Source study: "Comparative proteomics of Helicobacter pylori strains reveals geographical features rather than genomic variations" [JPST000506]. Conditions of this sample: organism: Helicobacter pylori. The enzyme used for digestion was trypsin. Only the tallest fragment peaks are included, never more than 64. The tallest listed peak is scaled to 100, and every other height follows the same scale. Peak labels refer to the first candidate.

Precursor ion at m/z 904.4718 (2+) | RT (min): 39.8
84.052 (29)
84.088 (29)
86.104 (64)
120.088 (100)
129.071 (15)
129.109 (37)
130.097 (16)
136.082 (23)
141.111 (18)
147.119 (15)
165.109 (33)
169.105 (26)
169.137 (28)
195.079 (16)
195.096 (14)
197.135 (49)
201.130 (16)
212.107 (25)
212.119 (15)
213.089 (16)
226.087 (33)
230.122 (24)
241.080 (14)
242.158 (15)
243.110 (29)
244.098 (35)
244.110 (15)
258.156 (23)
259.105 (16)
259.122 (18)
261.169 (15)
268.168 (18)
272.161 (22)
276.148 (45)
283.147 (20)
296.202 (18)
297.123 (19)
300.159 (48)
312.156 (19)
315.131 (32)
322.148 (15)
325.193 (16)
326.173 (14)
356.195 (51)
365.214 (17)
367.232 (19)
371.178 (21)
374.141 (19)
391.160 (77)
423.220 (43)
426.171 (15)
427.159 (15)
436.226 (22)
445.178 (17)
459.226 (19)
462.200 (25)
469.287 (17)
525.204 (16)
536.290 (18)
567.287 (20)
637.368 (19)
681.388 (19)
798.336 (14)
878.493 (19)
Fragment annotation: 259.11 b2-NH3, 259.12 y2-NH3, 276.15 y2, 374.14 b3-NH3, 391.16 b3, 423.22 y3, 445.18 b4-NH3, 462.20 b4, 536.29 y4, 637.37 y5, 878.49 y7
Proposed peptide: FQDALINQIQTIFEK, almost certain, 99%
Modifications: none | Elemental formula: C83H130N20O25 | Matched intensity: 20% | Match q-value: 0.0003 | Neutral mass: 1806.929 Da